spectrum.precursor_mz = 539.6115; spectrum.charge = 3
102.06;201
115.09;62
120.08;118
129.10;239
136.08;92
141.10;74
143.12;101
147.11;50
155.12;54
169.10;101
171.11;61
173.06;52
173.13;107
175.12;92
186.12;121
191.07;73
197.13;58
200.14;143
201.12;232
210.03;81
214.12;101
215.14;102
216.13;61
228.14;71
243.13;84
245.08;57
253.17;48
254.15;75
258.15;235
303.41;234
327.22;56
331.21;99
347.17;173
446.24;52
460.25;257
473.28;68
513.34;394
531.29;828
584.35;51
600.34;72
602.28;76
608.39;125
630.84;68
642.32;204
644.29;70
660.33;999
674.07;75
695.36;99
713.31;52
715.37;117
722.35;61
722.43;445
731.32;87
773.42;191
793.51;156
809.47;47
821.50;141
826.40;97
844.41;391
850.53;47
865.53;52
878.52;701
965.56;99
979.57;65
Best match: ISKEAADELEALRGD
Certainty: near certain
Calculated mass: 1615.8053 Da
Bond coverage: 9 of 14
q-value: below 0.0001
Protein: NADH dehydrogenase [ubiquinone] 1 beta subcomplex subunit 5, mitochondrial (ND-SGDH, Q9VTU2)
Position in protein: 172-186
Neutral mass: 1615.813 Da
Ion assignments:
mz,ion
102.06,imm(E)
173.06,y2-H2O
173.13,a2
191.07,y2
201.12,b2
327.22,internal LRG
347.17,y3
460.25,y4
531.29,y5
600.34,b6
642.32,y6-H2O
660.33,y6
715.37,b7
773.42,y7
826.40,b8-H2O
844.41,b8

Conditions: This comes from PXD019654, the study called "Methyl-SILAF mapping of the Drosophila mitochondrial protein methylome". The sample originates from Drosophila melanogaster. Proteins were subjected to digestion with trypsin. The peptide ions were fragmented by HCD.